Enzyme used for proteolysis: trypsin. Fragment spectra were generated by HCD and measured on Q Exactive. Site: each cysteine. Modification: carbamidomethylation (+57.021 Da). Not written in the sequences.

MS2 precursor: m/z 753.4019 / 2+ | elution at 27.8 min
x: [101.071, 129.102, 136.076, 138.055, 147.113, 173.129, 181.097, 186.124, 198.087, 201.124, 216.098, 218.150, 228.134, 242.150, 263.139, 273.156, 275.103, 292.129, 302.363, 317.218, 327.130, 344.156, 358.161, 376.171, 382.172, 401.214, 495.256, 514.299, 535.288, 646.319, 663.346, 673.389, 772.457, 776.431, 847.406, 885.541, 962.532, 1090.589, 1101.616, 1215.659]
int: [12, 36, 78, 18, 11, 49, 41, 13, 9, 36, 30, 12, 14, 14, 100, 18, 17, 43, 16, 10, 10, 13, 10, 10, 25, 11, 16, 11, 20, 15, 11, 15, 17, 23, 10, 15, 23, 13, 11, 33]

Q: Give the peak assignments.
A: {"y2": 263.14, "y5": 535.29, "y6": 663.35, "y7": 776.43, "y9": 962.53, "y10": 1090.59, "b2": 201.12, "y6-NH3": 646.32, "a2": 173.13, "internal SGK": 273.16, "internal SQQ": 344.16, "internal QSGK": 401.21, "immonium Q": 101.07}

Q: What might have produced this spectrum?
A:
  SLSQQSVIQSGKPF [99%]

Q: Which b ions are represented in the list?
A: b2.

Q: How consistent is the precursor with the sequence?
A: Taking 753.4016 as the calculated m/z, the error equals +0.5 ppm.